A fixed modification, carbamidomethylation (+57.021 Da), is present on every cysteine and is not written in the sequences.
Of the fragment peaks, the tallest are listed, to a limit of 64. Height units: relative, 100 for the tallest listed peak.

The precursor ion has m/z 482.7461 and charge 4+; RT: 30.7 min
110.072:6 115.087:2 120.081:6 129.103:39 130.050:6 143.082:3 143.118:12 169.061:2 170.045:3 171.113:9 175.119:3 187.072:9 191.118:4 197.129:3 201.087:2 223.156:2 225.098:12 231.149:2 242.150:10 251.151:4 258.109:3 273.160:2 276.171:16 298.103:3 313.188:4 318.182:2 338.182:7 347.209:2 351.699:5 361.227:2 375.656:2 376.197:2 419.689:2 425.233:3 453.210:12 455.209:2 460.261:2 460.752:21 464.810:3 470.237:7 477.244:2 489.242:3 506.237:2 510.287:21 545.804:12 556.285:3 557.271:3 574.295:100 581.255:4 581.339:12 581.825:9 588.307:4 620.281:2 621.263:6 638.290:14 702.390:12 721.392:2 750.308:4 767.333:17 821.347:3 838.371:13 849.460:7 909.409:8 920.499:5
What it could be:
  SHLDQGEAAVAFKPTSNR, 99%
PTMs: none
Chemical formula: C82H130N26O28
Backbone bonds with an ion: 14 of 17
Protein: Epidermal growth factor receptor kinase substrate 8 (EPS8, Q12929)
Position in protein: 502-519
Peak assignments:
175.119 y(1) +R
376.197 y(3) +SN
477.244 y(4) +T
574.295 y(5) +P
702.390 y(6) +K
351.699 y(6)²⁺
849.460 y(7) +F
425.233 y(7)²⁺
920.499 y(8) +A
460.752 y(8)²⁺
510.287 y(9)²⁺ +V
545.804 y(10)²⁺ +A
225.098 b(2) +SH
338.182 b(3) +L
453.210 b(4) +D
638.290 b(6) +QG
767.333 b(7) +E
838.371 b(8) +A
419.689 b(8)²⁺
909.409 b(9) +A
455.209 b(9)²⁺
556.285 y(5)-H2O
557.271 y(5)-NH3
620.281 b(6)-H2O
621.263 b(6)-NH3
750.308 b(7)-NH3
375.656 b(7)-NH3²⁺
821.347 b(8)-NH3
115.087 int AA-CO
143.082 int AA
143.118 int AV-CO
169.061 int GE-H2O
171.113 int AV
187.072 int GE
201.087 int EA
223.156 int HL-CO
242.150 int AAV
251.151 int HL
258.109 int GEA
276.171 int FK
313.188 int AAVA
318.182 int VAF
347.209 int AFK
110.072 H immonium
120.081 F immonium

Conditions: Sample origin: Homo sapiens. Peptides were fragmented with HCD.